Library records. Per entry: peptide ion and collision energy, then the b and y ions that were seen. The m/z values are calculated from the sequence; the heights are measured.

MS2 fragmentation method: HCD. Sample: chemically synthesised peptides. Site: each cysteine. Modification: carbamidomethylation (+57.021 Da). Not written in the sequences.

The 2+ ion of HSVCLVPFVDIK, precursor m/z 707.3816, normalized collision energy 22
147.113 <18>(y1)  225.098 <72>(b2)  260.197 <66>(y2)  324.167 <27>(b3)  375.224 <16>(y3)  470.739 <1>(b8++)
474.292 <5>(y4)  484.197 <14>(b4)  520.273 <1>(b9++)  545.802 <5>(y9++)  577.787 <4>(b10++)  597.281 <19>(b5)
634.329 <4>(b11++)  638.852 <5>(y11++)  696.350 <100>(b6)  718.413 <87>(y6)  793.403 <2>(b7)  817.482 <21>(y7)
930.566 <11>(y8)  940.471 <3>(b8)  1039.539 <13>(b9)  1090.597 <34>(y9)  1154.566 <65>(b10)  1189.665 <63>(y10)
1267.650 <18>(b11)  1276.697 <32>(y11)

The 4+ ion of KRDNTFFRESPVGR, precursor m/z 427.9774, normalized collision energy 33
143.105 <1>(b2++)  175.119 <12>(y1)  200.619 <2>(b3++)  214.634 <11>(y4++)  232.140 <39>(y2)  257.640 <2>(b4++)
258.150 <1>(y5++)  285.203 <1>(b2)  308.164 <1>(b5++)  331.209 <26>(y3)  365.530 <1>(y9+++)  381.698 <1>(b6++)
398.872 <1>(b9+++)  399.212 <1>(y10+++)  400.230 <6>(b3)  400.722 <6>(y7++)  427.883 <3>(b10+++)  428.262 <25>(y4)
474.257 <100>(y8++)  493.256 <1>(b12+++)  514.273 <4>(b4)  515.294 <7>(y5)  527.602 <14>(y13+++)  533.283 <2>(b8++)
547.791 <67>(y9++)  597.804 <2>(b9++)  598.315 <21>(y10++)  641.320 <7>(b10++)  644.336 <6>(y6)  655.336 <6>(y11++)
712.849 <2>(y12++)  909.458 <1>(b7)

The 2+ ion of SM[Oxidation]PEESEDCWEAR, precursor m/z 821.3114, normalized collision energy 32
175.119 <8>(y1)  235.075 <33>(b2)  246.156 <20>(y2)  332.127 <1>(b3)  375.199 <7>(y3)  461.170 <3>(b4)
526.709 <1>(y8++)  561.278 <8>(y4)  590.213 <1>(b5)  655.751 <1>(y10++)  677.245 <1>(b6)  704.278 <74>(y11++)
721.309 <33>(y5)  777.795 <1>(y12++)  836.336 <22>(y6)  965.378 <14>(y7)  1052.410 <46>(y8)  1181.453 <51>(y9)
1310.495 <22>(y10)  1407.548 <100>(y11)

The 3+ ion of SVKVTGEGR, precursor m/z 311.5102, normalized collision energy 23
175.119 <13>(y1)  187.108 <18>(b2)  209.606 <3>(y4++)  232.140 <51>(y2)  258.163 <5>(b5++)  260.130 <6>(y5++)
315.203 <3>(b3)  361.183 <26>(y3)  373.711 <100>(y7++)  414.271 <14>(b4)  418.204 <72>(y4)  423.246 <19>(y8++)
519.252 <58>(y5)  572.340 <5>(b6)  618.321 <47>(y6)

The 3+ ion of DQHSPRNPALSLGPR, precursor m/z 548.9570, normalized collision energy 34
175.119 <8>(y1)  244.093 <10>(b2)  272.172 <4>(y2)  329.193 <12>(y3)  361.172 <3>(b6++)  381.152 <14>(b3)
405.745 <3>(y8++)  418.194 <7>(b7++)  442.277 <9>(y4)  466.720 <7>(b8++)  468.184 <6>(b4)  502.239 <11>(b9++)
529.309 <35>(y5)  540.817 <4>(y10++)  558.781 <3>(b10++)  589.344 <66>(y11++)  602.297 <3>(b11++)  632.860 <100>(y12++)
642.393 <35>(y6)  658.839 <1>(b12++)  701.389 <73>(y13++)  713.430 <8>(y7)  810.483 <14>(y8)  835.381 <5>(b7)
924.526 <7>(y9)  1003.470 <2>(b9)

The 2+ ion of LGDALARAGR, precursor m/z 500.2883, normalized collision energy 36
171.113 <7>(b2)  175.119 <15>(y1)  232.140 <3>(y2)  265.662 <4>(y5++)  286.140 <23>(b3)  303.178 <10>(y3)
322.204 <4>(y6++)  349.203 <1>(b7++)  357.177 <11>(b4)  357.722 <100>(y7++)  415.236 <9>(y8++)  443.746 <12>(y9++)
459.279 <1>(y4)  530.316 <5>(y5)  643.400 <4>(y6)  697.399 <16>(b7)  714.437 <2>(y7)  825.458 <6>(b9)
829.464 <1>(y8)  886.485 <5>(y9)

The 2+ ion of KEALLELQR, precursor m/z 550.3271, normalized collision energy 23
175.119 <8>(y1)  258.145 <13>(b2)  303.178 <5>(y2)  329.182 <9>(b3)  416.262 <20>(y3)  442.266 <19>(b4)
486.280 <1>(y8++)  545.304 <39>(y4)  555.350 <17>(b5)  658.388 <44>(y5)  684.393 <11>(b6)  771.472 <24>(y6)
797.477 <4>(b7)  842.509 <89>(y7)  925.535 <7>(b8)  971.552 <100>(y8)

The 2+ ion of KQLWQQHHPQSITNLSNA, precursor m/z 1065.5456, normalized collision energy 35
204.098 <12>(y2)  257.161 <12>(b2)  291.130 <17>(y3)  370.245 <30>(b3)  656.339 <19>(b10++)  684.383 <13>(b5)
699.855 <19>(b11++)  756.397 <13>(b12++)  812.441 <15>(b6)  819.421 <13>(y8)  863.942 <49>(b14++)  920.484 <20>(b15++)
949.500 <44>(b7)  1001.498 <14>(y17++)  1021.022 <11>(b17++)  1044.532 <27>(y10)  1086.559 <100>(b8)

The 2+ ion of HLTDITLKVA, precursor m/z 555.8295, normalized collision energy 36
189.123 <20>(y2)  251.150 <100>(b2)  317.218 <12>(y3)  352.198 <12>(b3)  467.225 <46>(b4)  511.306 <12>(b9++)
580.309 <40>(b5)  681.357 <59>(b6)  794.441 <31>(b7)  922.536 <19>(b8)